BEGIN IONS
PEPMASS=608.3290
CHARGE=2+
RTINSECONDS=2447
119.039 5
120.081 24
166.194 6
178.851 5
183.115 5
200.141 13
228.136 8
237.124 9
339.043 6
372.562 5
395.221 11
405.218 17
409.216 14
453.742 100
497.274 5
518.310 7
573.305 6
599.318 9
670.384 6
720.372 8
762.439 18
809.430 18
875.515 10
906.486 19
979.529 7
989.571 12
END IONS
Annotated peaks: y2+ 237.12; y7+ 809.43; y7++ 405.22; y8+ 906.49; y8++ 453.74; b9+ 979.53; a2+ 183.12; prec-H2O++ 599.32; KA internal 200.14; PFEKA internal 573.31; F immonium 120.08
Putative peptide: [Gln->pyro-Glu]-QVVPPFEKAFA
Assignment confidence: high, 90%
Close rivals: none close
Modifications: cyclisation to pyroglutamate on the N-terminus | Chemical formula: C60H86N12O15 | Matched intensity: 65% | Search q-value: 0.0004 | Source protein: inorganic diphosphatase (C3Y92_11915, A0A4P6HRG7) | Position in protein: 296-306 | Order not shown by the fragments: Q1-V3, P5-A9, F10-A11

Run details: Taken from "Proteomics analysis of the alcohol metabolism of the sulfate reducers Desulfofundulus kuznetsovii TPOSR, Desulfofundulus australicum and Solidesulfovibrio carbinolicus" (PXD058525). Sample details: material: cells; genotype: wild type; treatment: electron donor: ethanol; dose: 20 mM; medium: sulfate basal medium with cobalt and vitamin B12; time: mid-exponential phase. The proteins were cleaved with trypsin. MS2 spectra: HCD, acquired on Orbitrap Exploris 480.